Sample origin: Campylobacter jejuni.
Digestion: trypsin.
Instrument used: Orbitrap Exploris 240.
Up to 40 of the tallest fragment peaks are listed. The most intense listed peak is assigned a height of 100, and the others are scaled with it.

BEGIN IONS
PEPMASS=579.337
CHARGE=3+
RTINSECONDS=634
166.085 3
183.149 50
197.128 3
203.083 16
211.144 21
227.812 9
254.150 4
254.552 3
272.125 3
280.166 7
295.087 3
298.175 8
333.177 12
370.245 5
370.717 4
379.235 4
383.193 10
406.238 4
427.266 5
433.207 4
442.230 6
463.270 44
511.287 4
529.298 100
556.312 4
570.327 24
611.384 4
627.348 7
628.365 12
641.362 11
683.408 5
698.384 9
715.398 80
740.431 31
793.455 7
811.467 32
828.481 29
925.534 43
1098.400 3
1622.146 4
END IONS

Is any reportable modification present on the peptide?
No, none.

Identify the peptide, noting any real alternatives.
GLKAEALGAPISVPVGEK
Reliability: confident

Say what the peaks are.
- 183.149: PI-CO internal
- 197.128: VP internal
- 211.144: PI internal
- 254.150: PVG internal
- 272.125: AEA internal
- 280.166: PIS-H2O internal
- 298.175: PIS internal
- 333.177: y3
- 370.245: b4
- 370.717: b8^2+
- 383.193: PVGE internal
- 406.238: b9^2+
- 463.270: y9^2+
- 511.287: y5-H2O
- 529.298: y5
- 570.327: b6
- 628.365: y6
- 683.408: b7
- 715.398: y7
- 740.431: b8
- 793.455: b9-H2O
- 811.467: b9
- 828.481: y8
- 925.534: y9

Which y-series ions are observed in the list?
y3, y5, y6, y7, y8 and y9.

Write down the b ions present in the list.
b4, b6, b7, b8 and b9.